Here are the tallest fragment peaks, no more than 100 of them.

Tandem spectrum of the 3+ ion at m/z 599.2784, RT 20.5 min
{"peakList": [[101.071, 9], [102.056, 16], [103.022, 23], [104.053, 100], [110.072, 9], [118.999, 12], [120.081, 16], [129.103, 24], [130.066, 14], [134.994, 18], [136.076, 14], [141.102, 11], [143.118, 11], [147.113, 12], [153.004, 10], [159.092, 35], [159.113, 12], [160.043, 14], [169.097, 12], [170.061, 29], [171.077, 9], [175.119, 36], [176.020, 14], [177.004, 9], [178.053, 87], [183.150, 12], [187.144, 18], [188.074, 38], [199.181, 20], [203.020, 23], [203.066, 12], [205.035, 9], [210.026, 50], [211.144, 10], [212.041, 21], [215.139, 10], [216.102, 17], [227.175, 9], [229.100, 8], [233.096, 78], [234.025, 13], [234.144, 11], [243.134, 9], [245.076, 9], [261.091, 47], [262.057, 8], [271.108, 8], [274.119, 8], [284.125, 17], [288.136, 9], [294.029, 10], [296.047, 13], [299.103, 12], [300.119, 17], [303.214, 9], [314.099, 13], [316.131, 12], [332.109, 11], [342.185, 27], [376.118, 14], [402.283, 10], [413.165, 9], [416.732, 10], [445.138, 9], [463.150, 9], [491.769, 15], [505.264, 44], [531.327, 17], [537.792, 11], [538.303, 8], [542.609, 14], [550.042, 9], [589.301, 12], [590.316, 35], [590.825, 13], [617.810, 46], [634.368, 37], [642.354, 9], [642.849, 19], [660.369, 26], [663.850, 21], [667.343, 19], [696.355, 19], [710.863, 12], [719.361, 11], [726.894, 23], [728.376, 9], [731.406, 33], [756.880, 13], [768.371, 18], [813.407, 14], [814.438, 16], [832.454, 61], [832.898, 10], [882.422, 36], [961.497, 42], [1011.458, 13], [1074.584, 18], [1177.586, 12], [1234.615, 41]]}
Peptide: MEDSVGCLETAEEVKR (99%)
Precursor mass error: +0.3 ppm | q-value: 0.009 | Protein match: Myosin-9 (MYH9, P35579) | Taxon: Homo sapiens
Annotated peaks: 102.056 immonium E | 104.053 immonium M | 175.119 y(1) | 233.096 a(2) | 261.091 b(2) | 303.214 y(2) | 314.099 int. EDS-H2O | 332.109 int. EDS | 376.118 b(3) | 402.283 y(3) | 416.732 y(7)²⁺ | 445.138 b(4)-H2O | 463.150 b(4) | 531.327 y(4) | 537.792 y(9)²⁺ | 589.301 y(10)²⁺ | 617.810 y(11)²⁺ | 642.354 y(5)-H2O | 660.369 y(5) | 667.343 y(12)²⁺ | 710.863 y(13)²⁺ | 731.406 y(6) | 768.371 y(14)²⁺ | 814.438 y(7)-H2O | 832.454 y(7) | 832.898 y(15)²⁺ | 961.497 y(8) | 1074.584 y(9) | 1177.586 y(10) | 1234.615 y(11)

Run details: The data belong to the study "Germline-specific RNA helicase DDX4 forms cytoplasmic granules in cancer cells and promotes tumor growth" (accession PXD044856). Species of origin: Homo sapiens. Experimental condition: treatment: anti-DDX4 immunoprecipitation; extract: immunoprecipitate. Enzyme used for proteolysis: trypsin. The measurements used LTQ Orbitrap Elite as the mass spectrometer and HCD for fragmentation.